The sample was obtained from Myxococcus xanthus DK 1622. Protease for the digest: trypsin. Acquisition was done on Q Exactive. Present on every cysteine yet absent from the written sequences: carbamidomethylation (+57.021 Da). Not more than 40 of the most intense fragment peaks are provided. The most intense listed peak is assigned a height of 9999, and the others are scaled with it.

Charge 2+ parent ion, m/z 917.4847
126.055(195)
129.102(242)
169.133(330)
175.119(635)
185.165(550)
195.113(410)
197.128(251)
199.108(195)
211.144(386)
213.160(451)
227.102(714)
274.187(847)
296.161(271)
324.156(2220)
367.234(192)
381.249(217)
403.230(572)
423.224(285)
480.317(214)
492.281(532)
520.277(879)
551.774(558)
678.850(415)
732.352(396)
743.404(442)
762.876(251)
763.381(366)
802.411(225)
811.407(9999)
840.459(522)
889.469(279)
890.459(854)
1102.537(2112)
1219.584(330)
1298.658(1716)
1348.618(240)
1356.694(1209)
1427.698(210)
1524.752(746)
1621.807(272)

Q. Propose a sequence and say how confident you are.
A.
#1 IVPPEPVPDASTLDEVR [99%]

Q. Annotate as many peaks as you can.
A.
169.133 → int VP-CO
175.119 → y1
185.165 → a2
195.113 → int PP
197.128 → int VP
199.108 → int PE-CO
213.160 → b2
227.102 → int PE
274.187 → y2
324.156 → int PPE
403.230 → y3
423.224 → int VPPE
520.277 → int PPEPV
551.774 → y10++
762.876 → y14++
763.381 → y14++ iso1
811.407 → y15++
890.459 → y8
1102.537 → y10
1298.658 → y12
1427.698 → y13
1524.752 → y14
1621.807 → y15

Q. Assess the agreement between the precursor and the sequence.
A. Computed m/z 917.4833, giving +1.6 ppm error.

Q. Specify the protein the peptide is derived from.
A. 2-succinyl-5-enolpyruvyl-6-hydroxy-3-cyclohexene-1-carboxylate synthase (menD, Q1D6K1), residues 207 to 223.

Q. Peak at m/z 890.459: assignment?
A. It is y8 at m/z 890.459: the last 8 residues (ASTLDEVR), charge 1+.